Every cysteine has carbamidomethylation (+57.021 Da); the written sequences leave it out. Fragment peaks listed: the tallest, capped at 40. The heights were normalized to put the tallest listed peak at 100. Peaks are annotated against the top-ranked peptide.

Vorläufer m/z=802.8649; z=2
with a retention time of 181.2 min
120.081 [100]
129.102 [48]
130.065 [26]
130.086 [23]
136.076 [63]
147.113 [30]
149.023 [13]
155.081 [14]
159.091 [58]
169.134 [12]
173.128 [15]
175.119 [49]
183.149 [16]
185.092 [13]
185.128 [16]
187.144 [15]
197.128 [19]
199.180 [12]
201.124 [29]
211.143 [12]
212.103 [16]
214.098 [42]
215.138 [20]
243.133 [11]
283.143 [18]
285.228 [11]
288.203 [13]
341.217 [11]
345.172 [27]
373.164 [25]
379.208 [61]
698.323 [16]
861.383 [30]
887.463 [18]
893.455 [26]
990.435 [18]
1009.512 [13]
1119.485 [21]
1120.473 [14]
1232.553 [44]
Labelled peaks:
ion	m/z
imm(F)	120.081
imm(Y)	136.076
imm(W)	159.091
y1	175.119
internal IE-CO	215.138
internal IE	243.133
a2	345.172
b2	373.164
y3	379.208
y6	698.323
y7	861.383
y8	990.435
y9	1119.485
y10	1232.553
Match: WWIEEYGFDGFR
Confidence: 0.99
Molecular formula: C79H97N17O20
Theoretical neutral mass: 1603.7096 Da
Error: +3.5 ppm
Backbone bonds with an ion: 7 of 11
Order not fixed by the main ion series: G7-D9, G10-F11

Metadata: Source organism: Schistosoma mansoni. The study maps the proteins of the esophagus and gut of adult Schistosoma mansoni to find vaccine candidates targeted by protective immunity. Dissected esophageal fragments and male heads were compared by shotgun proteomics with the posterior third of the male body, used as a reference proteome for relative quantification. Digested with trypsin.